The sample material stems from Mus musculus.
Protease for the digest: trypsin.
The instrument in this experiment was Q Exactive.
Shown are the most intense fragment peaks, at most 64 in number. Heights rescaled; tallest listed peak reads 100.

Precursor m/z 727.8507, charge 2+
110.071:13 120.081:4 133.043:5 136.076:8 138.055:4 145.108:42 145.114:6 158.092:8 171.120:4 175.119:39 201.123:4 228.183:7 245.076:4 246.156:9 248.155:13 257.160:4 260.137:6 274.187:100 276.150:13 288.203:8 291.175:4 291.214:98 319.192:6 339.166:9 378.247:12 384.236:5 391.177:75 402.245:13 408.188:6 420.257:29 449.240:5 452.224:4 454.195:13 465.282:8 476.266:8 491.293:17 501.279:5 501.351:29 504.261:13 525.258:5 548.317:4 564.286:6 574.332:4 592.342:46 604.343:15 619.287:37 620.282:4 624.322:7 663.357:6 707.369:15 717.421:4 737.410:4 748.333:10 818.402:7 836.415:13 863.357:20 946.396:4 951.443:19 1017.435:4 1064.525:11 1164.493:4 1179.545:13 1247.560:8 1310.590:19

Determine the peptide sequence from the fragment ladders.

Precursor at m/z 727.8507 and 2+, hence neutral mass 1453.687 Da.

y series, C-terminal residue first, counted from water plus a proton (19.018):
y1 291.214: +272.196 = K(+144.10)
y2 420.257: +129.043 = E
y3 491.293: +71.036 = A
y4 592.342: +101.049 = T
y5 707.369: +115.027 = D
y6 836.415: +129.046 = E
y7 951.443: +115.028 = D
y8 1064.525: +113.082 = L/I
y9 1179.545: +115.020 = D
Going from the last y ion to the whole peptide (MH+): 275.15 = M with the terminal +144.10

b series, reading in from the N-terminus, initial value a proton (1.007):
b1 276.150: +275.143 = M with the terminal +144.10
b2 391.177: +115.027 = D
b3 504.261: +113.084 = L/I
b4 619.287: +115.026 = D
b5 748.333: +129.046 = E
b6 863.357: +115.024 = D
b ion 1164.493: +301.136 = a gap of unknown composition
Interval from the last b ion to the full peptide (MH+ less H2O): 272.19 = K(+144.10)

Matched to [iTRAQ4plex]-MDIDEDTAEK[iTRAQ4plex], 1453.685 Da calc. Caveat: nothing in these steps tells L from I.

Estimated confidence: firm
Ion assignments: 145.108 (tag ion) | 245.076 (int. DE) | 248.155 (a1) | 274.187 (y1-NH3) | 276.150 (b1) | 291.214 (y1) | 391.177 (b2) | 402.245 (y2-H2O) | 420.257 (y2) | 476.266 (a3) | 491.293 (y3) | 504.261 (b3) | 574.332 (y4-H2O) | 592.342 (y4) | 619.287 (b4) | 707.369 (y5) | 748.333 (b5) | 818.402 (y6-H2O) | 836.415 (y6) | 863.357 (b6) | 946.396 (b7-H2O) | 951.443 (y7) | 1017.435 (b8-H2O) | 1064.525 (y8) | 1164.493 (b9) | 1179.545 (y9)